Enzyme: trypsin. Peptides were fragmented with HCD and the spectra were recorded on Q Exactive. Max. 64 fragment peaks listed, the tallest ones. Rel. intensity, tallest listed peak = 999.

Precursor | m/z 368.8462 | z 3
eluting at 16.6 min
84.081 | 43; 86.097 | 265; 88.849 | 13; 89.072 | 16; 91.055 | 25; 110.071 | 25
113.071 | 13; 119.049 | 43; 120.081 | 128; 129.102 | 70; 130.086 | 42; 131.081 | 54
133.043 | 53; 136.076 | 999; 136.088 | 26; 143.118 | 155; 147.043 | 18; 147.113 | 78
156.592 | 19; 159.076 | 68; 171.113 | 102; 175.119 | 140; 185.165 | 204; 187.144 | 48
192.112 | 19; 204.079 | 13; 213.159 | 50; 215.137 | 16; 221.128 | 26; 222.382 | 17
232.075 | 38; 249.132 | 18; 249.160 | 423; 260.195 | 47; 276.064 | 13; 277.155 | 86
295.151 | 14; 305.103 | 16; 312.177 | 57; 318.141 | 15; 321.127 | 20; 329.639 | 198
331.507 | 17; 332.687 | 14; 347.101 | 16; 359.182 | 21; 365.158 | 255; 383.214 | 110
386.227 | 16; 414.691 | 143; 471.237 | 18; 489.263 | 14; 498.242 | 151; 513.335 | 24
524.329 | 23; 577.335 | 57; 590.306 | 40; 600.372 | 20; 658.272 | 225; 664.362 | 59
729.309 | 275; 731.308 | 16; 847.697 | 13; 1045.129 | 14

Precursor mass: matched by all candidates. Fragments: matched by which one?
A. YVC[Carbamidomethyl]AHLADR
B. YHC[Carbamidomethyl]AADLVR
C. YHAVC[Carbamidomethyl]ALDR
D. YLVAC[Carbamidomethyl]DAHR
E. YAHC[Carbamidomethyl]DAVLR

D fits best.

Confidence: firm, 99%
Matched peaks:
- y1, 175.119
- y2, 312.177
- y2²⁺, 156.592
- y3, 383.214
- y3²⁺, 192.112
- y4, 498.242
- y5, 658.272
- y5²⁺, 329.639
- y6, 729.309
- y6²⁺, 365.158
- y7²⁺, 414.691
- y8²⁺, 471.237
- b2, 277.155
- y2-NH3, 295.151
- y5-NH3²⁺, 321.127
- a2, 249.160
- internal-VA-CO, 143.118
- internal-VA, 171.113
- internal-LV-CO, 185.165
- internal-AC[Carbamidomethyl]-CO, 204.079
- internal-LV, 213.159
- internal-AC[Carbamidomethyl], 232.075
- internal-C[Carbamidomethyl]D, 276.064
- internal-AC[Carbamidomethyl]D, 347.101
- L/I immonium, 86.097
- H immonium, 110.071
- C(cam) immonium, 133.043
- Y immonium, 136.076